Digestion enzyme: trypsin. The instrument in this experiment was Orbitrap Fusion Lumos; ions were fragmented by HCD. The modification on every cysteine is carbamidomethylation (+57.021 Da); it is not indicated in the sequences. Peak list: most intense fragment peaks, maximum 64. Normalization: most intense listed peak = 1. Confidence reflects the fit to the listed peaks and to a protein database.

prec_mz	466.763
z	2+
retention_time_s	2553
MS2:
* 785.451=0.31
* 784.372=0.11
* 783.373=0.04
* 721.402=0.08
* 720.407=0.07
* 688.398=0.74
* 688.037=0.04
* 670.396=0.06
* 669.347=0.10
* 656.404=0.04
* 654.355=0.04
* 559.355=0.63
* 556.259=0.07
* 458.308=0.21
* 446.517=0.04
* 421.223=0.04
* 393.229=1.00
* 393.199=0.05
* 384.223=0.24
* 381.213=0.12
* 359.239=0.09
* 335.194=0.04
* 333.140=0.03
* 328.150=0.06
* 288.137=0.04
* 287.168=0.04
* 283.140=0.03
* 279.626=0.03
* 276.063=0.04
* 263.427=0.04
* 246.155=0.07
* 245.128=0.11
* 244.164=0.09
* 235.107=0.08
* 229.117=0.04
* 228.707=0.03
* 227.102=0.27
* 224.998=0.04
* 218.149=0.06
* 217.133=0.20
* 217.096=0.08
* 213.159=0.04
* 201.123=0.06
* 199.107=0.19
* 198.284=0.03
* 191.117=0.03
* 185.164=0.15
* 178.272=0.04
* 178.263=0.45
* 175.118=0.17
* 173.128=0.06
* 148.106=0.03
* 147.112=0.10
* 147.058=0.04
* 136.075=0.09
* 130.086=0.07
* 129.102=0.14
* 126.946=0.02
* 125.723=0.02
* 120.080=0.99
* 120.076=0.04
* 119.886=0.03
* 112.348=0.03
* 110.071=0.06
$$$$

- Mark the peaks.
  175.118 → y1 +R
246.155 → y2 +A
359.239 → y3 +L
458.308 → y4 +V
559.355 → y5 +T
688.398 → y6 +E
785.451 → y7 +P
393.229 → y7 2+
245.128 → b2 +FP
384.223 → y7-H2O 2+
217.133 → a2
173.128 → int. TV-CO
185.164 → int. VL-CO
199.107 → int. PE-CO
201.123 → int. TV
213.159 → int. VL
227.102 → int. PE
328.150 → int. PET
120.080 → Imm-F

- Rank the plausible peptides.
  1. FPETVLAR [confident]